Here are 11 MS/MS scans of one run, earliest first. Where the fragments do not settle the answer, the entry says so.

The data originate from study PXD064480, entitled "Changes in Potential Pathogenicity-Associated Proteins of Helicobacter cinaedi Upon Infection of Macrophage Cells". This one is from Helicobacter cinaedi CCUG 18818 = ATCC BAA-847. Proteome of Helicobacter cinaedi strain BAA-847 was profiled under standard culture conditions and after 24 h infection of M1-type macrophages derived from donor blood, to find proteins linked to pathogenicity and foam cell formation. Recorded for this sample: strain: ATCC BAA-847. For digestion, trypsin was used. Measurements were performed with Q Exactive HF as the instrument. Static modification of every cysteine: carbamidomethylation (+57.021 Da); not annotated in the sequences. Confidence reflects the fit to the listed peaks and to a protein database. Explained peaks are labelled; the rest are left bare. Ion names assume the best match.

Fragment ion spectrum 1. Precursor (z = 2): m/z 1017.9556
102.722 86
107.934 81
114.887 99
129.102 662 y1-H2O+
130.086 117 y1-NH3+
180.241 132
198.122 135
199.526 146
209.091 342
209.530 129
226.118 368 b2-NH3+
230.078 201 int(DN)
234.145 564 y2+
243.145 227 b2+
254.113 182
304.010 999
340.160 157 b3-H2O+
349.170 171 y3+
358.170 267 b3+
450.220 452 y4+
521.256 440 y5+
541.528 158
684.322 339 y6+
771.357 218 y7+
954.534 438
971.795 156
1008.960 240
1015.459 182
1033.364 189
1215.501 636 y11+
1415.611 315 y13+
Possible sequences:
1. NKDNFSISNNESYATDSK isolated at M+1, 98%

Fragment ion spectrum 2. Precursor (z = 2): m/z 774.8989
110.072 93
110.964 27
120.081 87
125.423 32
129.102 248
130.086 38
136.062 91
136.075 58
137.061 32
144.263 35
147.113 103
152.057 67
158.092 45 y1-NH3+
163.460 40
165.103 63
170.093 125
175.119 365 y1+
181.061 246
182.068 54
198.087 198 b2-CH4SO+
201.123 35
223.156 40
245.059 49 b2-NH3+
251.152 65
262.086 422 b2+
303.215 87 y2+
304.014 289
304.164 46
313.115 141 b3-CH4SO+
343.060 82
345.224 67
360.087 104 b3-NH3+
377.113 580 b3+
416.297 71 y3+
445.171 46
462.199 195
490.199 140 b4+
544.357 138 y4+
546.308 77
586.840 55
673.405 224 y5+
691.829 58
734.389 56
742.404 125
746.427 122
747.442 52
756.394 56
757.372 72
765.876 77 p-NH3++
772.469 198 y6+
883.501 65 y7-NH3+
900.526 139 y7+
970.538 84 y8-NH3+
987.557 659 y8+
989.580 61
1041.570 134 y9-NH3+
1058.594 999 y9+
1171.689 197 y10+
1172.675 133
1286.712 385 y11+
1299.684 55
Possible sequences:
1. NM(ox)DIASQVEQIKR isolated at M+1, 99%

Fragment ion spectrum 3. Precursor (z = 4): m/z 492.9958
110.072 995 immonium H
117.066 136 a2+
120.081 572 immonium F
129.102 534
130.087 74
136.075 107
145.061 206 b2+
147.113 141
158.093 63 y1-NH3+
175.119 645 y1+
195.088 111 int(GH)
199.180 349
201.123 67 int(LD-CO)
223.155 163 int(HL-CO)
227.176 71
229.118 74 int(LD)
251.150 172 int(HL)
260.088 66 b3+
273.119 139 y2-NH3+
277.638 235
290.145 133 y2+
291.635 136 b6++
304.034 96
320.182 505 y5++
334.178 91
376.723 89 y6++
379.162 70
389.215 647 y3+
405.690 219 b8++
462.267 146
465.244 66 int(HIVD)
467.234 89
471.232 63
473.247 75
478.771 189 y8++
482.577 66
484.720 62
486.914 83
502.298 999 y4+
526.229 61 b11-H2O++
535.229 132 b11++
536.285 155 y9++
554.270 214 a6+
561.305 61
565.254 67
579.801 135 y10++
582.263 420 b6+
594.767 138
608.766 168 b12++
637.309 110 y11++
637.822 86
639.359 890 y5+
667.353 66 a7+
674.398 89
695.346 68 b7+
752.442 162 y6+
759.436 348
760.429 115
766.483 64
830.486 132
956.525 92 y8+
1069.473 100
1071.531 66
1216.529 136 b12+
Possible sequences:
1. SGDKGHLDSN(deam)GFIHIVDR isolated at M+1, 90%

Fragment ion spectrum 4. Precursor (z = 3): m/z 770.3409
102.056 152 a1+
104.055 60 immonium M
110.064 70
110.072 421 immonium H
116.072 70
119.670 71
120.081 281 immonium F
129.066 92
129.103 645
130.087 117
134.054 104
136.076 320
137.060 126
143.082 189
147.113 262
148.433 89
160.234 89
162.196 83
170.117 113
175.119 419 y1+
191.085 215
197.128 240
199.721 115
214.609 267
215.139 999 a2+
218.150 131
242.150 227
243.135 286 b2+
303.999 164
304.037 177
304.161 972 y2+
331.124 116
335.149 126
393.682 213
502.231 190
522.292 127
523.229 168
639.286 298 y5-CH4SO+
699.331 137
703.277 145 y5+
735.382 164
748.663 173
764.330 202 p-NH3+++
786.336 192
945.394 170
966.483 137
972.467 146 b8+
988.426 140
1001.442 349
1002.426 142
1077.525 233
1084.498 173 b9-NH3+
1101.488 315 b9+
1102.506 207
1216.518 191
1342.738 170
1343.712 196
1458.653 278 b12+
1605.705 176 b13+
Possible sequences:
1. EILEERSDEIEDFHM(ox)DER isolated at M+1, 65%

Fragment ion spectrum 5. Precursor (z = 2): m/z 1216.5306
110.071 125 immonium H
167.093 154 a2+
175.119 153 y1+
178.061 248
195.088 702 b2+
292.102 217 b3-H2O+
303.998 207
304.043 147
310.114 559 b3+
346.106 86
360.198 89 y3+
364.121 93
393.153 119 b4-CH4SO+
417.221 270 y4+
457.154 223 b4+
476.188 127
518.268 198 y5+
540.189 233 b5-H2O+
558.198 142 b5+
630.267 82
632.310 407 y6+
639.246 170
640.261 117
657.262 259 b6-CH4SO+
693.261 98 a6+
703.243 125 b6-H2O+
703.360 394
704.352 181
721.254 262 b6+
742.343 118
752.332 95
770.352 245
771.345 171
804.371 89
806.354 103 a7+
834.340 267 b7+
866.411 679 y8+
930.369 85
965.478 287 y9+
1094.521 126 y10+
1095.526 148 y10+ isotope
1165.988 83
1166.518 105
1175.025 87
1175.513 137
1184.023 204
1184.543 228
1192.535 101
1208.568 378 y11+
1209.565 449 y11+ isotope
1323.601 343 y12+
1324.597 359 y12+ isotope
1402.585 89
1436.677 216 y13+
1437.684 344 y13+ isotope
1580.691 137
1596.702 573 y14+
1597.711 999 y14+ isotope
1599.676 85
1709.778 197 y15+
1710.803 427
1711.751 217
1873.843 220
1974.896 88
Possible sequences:
1. GHDM(ox)TYICLDNEVYANTGGQR isolated at M+2, 99%

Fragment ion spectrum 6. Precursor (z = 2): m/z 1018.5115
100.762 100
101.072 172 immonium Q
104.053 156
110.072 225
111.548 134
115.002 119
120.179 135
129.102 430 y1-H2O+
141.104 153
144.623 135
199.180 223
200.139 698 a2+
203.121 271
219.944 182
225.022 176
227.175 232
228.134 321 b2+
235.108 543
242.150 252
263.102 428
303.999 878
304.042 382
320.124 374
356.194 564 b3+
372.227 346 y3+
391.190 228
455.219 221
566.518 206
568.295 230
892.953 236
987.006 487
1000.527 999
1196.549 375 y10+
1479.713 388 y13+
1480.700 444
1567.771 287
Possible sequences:
1. NIQLSPSVVYGDENFPQK isolated at M+1, 75%

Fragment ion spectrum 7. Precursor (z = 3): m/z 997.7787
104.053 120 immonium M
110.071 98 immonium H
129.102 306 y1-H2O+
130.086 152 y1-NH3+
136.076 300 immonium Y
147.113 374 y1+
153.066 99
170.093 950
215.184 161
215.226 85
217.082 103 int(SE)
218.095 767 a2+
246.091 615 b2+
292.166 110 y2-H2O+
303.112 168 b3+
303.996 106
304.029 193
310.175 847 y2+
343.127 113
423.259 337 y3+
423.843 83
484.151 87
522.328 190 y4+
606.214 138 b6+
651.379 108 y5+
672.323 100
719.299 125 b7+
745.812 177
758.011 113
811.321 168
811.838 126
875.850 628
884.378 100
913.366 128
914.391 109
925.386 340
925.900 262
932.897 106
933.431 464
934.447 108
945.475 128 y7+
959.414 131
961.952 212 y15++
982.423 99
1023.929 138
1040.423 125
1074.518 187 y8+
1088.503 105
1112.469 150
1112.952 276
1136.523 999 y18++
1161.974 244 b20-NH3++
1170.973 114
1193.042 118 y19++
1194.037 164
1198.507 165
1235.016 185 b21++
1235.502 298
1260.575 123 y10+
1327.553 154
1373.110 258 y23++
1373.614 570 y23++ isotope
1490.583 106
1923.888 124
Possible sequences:
1. NMGSSELPHDERYDVADEYMEVIYK isolated at M+1, 99%

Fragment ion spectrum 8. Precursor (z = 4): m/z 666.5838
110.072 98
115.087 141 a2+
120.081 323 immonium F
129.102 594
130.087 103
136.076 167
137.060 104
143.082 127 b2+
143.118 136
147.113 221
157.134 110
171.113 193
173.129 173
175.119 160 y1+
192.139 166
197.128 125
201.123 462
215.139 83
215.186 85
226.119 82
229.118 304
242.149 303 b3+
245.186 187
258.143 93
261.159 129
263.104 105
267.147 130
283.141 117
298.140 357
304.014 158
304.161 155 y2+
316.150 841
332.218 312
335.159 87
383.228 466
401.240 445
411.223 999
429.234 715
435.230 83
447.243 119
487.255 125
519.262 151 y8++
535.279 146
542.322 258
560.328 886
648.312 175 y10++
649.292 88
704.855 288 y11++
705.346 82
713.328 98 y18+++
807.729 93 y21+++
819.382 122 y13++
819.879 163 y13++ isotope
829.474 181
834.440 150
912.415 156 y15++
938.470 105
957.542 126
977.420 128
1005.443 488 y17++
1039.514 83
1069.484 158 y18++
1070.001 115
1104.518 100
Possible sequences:
1. AAVVALKGEADNDIEEMRVAFEER isolated at M+1, 90%

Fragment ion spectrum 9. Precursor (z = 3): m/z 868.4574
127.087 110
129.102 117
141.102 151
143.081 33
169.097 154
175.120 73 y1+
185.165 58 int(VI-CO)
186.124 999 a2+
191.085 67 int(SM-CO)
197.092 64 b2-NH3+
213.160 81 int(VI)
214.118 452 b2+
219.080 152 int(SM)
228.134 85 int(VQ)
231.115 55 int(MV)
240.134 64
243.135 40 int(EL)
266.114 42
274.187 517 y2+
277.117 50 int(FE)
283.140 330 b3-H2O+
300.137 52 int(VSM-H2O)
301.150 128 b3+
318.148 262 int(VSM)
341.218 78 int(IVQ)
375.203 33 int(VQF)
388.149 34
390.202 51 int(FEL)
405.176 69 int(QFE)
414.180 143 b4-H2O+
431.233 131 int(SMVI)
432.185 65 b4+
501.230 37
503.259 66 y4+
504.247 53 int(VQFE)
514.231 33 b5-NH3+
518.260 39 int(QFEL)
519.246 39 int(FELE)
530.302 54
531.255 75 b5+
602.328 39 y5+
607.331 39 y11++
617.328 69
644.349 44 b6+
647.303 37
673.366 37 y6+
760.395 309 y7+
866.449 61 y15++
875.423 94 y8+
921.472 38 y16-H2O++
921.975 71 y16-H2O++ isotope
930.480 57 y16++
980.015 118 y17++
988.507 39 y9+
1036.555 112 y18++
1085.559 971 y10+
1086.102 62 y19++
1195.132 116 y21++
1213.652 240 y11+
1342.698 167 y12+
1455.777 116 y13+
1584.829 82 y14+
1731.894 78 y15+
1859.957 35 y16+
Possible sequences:
1. NVSMVIVQFELEKPLDSAVNDVR isolated at M+1, 99%

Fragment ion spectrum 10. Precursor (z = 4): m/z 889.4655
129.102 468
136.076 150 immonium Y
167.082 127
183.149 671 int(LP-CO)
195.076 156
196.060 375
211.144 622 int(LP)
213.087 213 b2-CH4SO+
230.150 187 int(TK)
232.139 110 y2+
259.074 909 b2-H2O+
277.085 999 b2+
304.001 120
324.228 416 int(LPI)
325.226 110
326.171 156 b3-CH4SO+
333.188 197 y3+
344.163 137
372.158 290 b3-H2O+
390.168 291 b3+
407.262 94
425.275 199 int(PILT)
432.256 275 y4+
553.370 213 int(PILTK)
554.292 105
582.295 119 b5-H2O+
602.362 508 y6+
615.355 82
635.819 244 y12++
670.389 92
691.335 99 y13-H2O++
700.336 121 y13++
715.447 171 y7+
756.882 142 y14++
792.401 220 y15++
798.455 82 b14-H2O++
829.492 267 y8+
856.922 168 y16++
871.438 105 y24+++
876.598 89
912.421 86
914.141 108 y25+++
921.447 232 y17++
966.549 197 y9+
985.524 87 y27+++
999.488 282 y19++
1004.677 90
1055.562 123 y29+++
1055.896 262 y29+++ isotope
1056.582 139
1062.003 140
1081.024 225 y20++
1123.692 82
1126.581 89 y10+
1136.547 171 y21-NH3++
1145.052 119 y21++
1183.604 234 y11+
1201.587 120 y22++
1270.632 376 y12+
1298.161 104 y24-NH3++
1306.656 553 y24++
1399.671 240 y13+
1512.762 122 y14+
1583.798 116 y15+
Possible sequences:
1. EM(ox)LPILTKPLIQYGVEEALESGCHNIGIVTGR isolated at M+1, 99%

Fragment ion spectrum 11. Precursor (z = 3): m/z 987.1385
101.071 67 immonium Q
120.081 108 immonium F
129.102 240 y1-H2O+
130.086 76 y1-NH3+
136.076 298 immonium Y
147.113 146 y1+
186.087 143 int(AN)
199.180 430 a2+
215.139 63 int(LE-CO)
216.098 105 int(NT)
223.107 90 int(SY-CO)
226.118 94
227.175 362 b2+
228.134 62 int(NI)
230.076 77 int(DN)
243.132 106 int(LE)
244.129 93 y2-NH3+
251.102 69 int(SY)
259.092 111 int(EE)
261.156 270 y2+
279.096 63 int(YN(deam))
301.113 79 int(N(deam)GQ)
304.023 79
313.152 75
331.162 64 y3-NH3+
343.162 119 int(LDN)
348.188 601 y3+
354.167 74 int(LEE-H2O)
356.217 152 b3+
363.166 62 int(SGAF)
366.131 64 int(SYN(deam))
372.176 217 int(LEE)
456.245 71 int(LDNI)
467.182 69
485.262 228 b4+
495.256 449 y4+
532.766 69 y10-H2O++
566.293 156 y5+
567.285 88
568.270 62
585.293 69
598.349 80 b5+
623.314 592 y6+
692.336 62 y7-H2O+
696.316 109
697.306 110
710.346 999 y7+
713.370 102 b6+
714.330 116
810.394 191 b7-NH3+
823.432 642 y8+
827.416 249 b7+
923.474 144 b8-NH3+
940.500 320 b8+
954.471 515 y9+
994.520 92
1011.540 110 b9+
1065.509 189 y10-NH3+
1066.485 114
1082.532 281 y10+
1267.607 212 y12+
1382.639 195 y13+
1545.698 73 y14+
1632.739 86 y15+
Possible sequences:
1. LLEELDNIANTTSYN(deam)GQQMLSGAFSNK, 90%